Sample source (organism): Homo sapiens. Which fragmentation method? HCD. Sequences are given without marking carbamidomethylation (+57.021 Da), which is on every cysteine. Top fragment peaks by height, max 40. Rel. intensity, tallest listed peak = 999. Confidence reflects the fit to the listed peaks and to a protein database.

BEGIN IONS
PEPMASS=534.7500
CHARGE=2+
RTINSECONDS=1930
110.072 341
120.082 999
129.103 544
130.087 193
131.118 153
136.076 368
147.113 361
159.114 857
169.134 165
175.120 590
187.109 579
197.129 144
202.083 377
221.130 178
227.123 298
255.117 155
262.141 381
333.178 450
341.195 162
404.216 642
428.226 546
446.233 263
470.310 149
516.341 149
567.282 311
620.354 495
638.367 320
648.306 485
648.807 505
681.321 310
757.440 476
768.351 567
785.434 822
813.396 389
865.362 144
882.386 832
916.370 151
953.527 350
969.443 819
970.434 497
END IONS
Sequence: VSNSNYAADK (confidence 0.90)
PTMs: none
Intensity explained: 47%
Bond coverage: 9 of 9
Protein match: Beta-glucuronidase (GUSB, P08236)
Position in protein: 482-491
Assignments:
  159.11 a2
  882.39 y8
  969.44 y9
  404.22 y4
  187.11 b2
  768.35 y7
  129.10 y1-H2O
  333.18 y3
  262.14 y2
  202.08 int. SN
  136.08 Y immonium
  147.11 y1
  567.28 y5
  681.32 y6
  130.09 y1-NH3
  865.36 y8-NH3